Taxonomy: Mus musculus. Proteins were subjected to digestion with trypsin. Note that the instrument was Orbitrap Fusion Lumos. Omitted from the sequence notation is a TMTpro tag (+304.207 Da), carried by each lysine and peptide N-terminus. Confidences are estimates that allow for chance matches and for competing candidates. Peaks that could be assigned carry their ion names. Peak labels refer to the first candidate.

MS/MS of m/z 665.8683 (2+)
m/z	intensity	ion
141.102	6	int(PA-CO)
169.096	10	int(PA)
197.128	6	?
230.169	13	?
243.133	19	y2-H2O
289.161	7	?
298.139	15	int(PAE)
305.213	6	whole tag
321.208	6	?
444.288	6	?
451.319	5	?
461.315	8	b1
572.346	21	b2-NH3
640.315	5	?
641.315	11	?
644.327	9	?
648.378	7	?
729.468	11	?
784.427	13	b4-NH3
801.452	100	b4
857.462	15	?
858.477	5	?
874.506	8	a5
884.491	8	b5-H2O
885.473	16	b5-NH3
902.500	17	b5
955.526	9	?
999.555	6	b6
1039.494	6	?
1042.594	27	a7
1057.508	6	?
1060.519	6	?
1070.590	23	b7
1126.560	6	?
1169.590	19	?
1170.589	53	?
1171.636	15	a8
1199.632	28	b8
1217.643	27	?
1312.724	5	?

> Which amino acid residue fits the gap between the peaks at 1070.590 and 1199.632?
It works out to 129.042, which fits glutamate (E) (residue mass 129.043).

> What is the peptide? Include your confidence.
RQPDTPAEL
Estimated confidence: very high

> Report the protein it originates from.
Maleylacetoacetate isomerase (Gstz1, Q9WVL0), residues 206 to 214.

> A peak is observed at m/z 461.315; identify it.
m/z 461.315: b1, the first residue (R), charge 1+.

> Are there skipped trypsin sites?
1, on the C-terminal side of R1.

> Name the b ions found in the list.
b1, b4, b5, b6, b7 and b8.